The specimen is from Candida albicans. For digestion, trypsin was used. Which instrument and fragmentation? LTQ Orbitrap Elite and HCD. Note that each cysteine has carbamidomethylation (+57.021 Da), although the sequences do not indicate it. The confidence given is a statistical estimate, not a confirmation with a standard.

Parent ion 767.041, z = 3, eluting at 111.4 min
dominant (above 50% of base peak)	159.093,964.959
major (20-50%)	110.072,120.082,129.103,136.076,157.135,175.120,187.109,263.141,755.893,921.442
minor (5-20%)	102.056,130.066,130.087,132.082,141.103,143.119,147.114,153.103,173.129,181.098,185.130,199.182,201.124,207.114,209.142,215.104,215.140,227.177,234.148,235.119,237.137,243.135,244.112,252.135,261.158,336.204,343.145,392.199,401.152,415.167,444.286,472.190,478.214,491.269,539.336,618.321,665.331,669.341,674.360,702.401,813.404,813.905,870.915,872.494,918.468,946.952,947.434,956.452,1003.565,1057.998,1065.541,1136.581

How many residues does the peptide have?
Its length is 19 residues.

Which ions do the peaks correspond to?
y1 +R	175.12
y5	665.33
y11 2+	674.36
y12 2+ +Y	755.89
y13 2+ +D	813.40
y14 2+ +D	870.92
y15 2+ +T	921.44
y16 2+ +S	964.96
y17 2+ +W	1058.00
b2 +AL	185.13
y16-NH3 2+	956.45
a2	157.14
immonium E	102.06
immonium Y	136.08
immonium W	159.09
y13 2+ isotope	813.91

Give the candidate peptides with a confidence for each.
ALWSTDDYLNEVARPTYER
Probability correct: 0.99